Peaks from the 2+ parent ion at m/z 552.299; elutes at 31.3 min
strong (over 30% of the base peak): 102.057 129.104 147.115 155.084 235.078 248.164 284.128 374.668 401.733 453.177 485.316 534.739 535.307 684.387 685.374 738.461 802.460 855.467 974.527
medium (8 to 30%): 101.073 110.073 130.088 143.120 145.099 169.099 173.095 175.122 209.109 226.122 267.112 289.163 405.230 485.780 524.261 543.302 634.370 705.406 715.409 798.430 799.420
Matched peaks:
147.115 y1
634.370 y6
705.406 y7
802.460 y8
401.733 y8^2+
173.095 b2
129.104 y1-H2O
130.088 y1-NH3
738.461 y8-CH4SO
155.084 b2-H2O
284.128 b3-H2O
145.099 a2
102.057 imm. E
Putative peptide: ATEPAVVM[+15.9949]AAK, 99%
PTMs: oxidation on M8
Molecular formula: C47H82N12O16S
Calculated mass: 1102.5692 Da
Intensity explained: 43%
Cleavages seen: 5 of 10
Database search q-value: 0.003
Neutral mass: 1102.583 Da

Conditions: Sample conditions: material: bacterial cells; medium: meat simulation medium; time: exponential growth phase. Protein cleavage by trypsin. Fragmentation by HCD; spectra measured on Q Exactive HF-X.